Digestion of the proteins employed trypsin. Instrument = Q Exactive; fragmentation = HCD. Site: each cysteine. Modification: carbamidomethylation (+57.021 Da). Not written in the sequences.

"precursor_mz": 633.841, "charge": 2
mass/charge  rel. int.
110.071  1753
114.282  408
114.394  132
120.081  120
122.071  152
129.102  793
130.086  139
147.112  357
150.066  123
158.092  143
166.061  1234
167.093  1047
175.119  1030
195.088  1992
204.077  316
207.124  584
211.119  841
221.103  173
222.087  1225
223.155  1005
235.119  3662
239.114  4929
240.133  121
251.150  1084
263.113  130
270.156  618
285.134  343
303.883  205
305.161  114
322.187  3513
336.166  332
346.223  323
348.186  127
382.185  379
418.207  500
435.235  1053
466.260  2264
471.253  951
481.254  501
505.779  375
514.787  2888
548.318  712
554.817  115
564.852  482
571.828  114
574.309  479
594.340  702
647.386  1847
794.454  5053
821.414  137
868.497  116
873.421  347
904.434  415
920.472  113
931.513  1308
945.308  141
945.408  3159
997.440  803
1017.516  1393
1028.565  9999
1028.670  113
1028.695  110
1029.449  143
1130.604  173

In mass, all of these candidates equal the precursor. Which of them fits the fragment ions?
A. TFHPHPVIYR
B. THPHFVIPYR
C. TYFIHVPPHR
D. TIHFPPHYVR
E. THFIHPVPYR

Answer: B
Counting the matched b and y ions gives 2 for A, 11 for B, 1 for C, 2 for D and 5 for E.

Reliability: almost certain
Identified fragments:
175.119  y1
435.235  y3
548.318  y4
647.386  y5
794.454  y6
931.513  y7
466.260  y7++
1028.565  y8
514.787  y8++
239.114  b2
336.166  b3
158.092  y1-NH3
418.207  y3-NH3
221.103  b2-H2O
211.119  a2
207.124  int. HP-CO
235.119  int. HP
285.134  int. HF
382.185  int. PHF
481.254  int. PHFV
594.340  int. PHFVI
110.071  Imm-H
120.081  Imm-F